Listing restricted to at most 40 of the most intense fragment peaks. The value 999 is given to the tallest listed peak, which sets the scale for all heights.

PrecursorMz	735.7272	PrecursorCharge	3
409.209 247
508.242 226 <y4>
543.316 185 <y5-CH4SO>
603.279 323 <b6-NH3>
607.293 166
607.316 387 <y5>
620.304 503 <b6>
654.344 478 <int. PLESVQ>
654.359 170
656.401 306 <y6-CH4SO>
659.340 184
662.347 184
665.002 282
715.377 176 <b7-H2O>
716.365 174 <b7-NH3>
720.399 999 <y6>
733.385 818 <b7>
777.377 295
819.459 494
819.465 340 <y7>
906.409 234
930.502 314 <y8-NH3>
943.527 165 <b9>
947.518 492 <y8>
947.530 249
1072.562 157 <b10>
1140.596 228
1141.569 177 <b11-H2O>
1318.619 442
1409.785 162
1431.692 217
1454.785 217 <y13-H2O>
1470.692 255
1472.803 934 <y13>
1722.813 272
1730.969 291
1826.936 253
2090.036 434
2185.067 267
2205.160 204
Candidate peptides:
1. ASLYNALPLESVQVLVDVM(+15.99)K (0.90)
Molecular formula: C99H165N23O31S | Monoisotopic mass: 2204.1763 Da | Bonds covered: 9 of 19 | Protein match: Phosphoserine aminotransferase (serC, A0A3M7LCU4) | Taxon: Chryseobacterium nematophagum | Measured neutral mass: 2204.160 Da

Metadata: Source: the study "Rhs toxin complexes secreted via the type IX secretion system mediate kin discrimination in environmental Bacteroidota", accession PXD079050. The analysed material came from Chryseobacterium nematophagum. Sample conditions: material: culture supernatant (secreted proteins); time: overnight culture; extract: TCA precipitation. Enzymatic digestion was performed using trypsin. MS instrument: timsTOF HT.